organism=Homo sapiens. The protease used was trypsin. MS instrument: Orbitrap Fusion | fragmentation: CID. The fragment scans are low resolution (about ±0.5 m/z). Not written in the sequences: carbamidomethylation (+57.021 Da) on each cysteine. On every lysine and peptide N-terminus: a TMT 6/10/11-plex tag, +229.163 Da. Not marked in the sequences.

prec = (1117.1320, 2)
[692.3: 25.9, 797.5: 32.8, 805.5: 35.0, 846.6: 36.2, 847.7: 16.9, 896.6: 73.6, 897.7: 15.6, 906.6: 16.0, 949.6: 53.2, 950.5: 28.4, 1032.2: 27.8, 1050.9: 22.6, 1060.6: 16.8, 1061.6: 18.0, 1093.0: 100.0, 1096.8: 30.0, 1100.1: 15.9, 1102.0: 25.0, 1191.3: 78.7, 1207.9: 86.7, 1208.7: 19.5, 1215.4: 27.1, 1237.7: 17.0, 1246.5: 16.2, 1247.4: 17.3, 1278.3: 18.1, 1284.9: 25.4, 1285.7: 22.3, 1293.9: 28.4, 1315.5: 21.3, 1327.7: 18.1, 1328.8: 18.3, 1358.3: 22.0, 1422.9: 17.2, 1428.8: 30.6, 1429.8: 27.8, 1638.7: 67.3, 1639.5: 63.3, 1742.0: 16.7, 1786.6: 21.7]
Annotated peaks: y6 949.6, b5 805.5, y10 1428.8, y6 M+1 950.5, y10 M+1 1429.8, b4 692.3, b9 1284.9, y9 M+1 1328.8, y9 1327.7, y7-17 1060.6, y13 1742.0, b6 906.6
Plausible peptides:
#1 YVSLITSYQPFSLEK (90%)
Chemical formula: C100[13C]8H167N19[15N]2O29; Theoretical neutral mass: 2232.2448 Da; Explained intensity: 25%; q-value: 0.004; Source protein: Interferon gamma receptor 1 (IFNGR1, P15260); Location: 304-318; Species: Homo sapiens; Order not fixed by the main ion series: Y1-V2, S3-L4, S7-Q9, P10-K15